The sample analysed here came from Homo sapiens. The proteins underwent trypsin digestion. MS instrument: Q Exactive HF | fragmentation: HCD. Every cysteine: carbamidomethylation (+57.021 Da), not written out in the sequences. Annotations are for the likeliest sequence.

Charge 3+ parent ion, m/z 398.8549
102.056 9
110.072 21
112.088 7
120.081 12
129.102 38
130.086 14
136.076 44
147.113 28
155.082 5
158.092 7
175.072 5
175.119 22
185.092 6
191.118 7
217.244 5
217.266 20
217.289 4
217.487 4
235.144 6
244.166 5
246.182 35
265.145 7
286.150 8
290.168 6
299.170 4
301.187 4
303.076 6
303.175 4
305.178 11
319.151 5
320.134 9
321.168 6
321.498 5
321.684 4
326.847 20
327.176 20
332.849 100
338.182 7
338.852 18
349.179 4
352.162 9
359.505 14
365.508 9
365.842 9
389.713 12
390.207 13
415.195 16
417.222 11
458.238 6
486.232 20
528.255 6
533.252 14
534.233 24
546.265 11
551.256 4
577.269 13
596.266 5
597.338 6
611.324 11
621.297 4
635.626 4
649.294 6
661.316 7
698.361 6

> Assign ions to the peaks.
y1 +R 175.119 | y2 +Q 303.175 | y3 +N 417.222 | y4 +E 546.265 | b2 +RE 286.150 | b3 +E 415.195 | b4 +A 486.232 | b5 +Y 649.294 | y1-NH3 158.092 | y4-H2O 528.255 | a4 458.238 | a5 621.297 | imm. E 102.056 | imm. R-NH3 112.088 | imm. Y 136.076

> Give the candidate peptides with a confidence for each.
REEAYENQR (high)

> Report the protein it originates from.
Tectonin beta-propeller repeat-containing protein 1 (TECPR1, Q7Z6L1), residues 68 to 76.

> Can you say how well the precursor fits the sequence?
The mass error is +0.3 ppm, as the calculated m/z is 398.8548.